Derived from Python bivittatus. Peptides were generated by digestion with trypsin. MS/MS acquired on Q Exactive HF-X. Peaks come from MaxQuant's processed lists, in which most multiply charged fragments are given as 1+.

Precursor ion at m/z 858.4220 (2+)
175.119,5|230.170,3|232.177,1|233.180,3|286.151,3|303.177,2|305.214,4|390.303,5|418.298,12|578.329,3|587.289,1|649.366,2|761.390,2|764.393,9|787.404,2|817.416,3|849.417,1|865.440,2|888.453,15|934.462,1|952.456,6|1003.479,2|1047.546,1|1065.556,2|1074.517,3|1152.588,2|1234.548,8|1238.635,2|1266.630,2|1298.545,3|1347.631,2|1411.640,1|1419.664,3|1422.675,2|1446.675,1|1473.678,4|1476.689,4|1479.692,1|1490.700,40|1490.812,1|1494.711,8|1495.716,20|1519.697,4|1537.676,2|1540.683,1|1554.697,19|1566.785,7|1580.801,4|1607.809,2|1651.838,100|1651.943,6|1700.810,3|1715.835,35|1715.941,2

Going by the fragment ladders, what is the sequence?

Neutral precursor mass: 1714.829 Da, from m/z 858.4220 at charge 2+.

From the C-terminus, the y series, with water plus one proton (19.018) as its origin:
y1 175.119: +156.101 = R
y2 303.177: +128.058 = Q
y? 1298.545: +995.368 = an unread stretch
Mass difference, last y ion to MH+: 417.29 = L/I with the terminal +304.21

b series (read from the N-terminus; start 1.007, a proton):
b1 418.298: +417.291 = L/I with the terminal +304.21
b2 578.329: +160.031 = C(+57.02)
b3 649.366: +71.037 = A
b4 764.393: +115.027 = D
b5 865.440: +101.047 = T
b7 1065.556: +200.116 = a gap that could be L/I + S, or T + V
b8 1152.588: +87.032 = S
b9 1266.630: +114.042 = N
How far from the last b ion to MH+ minus water? 431.20 = an unread stretch

The complement of y 303.177 lies 147.04 from b 1266.630: M(+15.99)

Reading, N- to C-terminus: [+304.2071]-LC[+57.0215]ADT<200.116>SNM[+15.9949]QR (unresolved stretches are given as masses). Mass does not tell L from I, so L stands for either.

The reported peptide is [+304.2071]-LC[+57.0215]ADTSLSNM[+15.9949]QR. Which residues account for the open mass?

200.116 = SL (calculated 200.116)
Peptide mass: 1714.830 Da (calculated).

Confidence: confident
Labelled peaks: y1 (175.119), y2-NH3 (286.151), y2 (303.177), whole tag (305.214), a1 (390.303), b1 (418.298), b2 (578.329), y5-CH4SO (587.289), b3 (649.366), b4 (764.393), y7-CH4SO (787.404), p-H2O 2+ (849.417), b5 (865.440), y8-CH4SO (888.453), b6-H2O (934.462), y9-CH4SO (1003.479), b7-H2O (1047.546), b7 (1065.556), y10-CH4SO (1074.517), b8 (1152.588), y11-CH4SO (1234.548), a9 (1238.635), b9 (1266.630), y11 (1298.545), p (1715.835)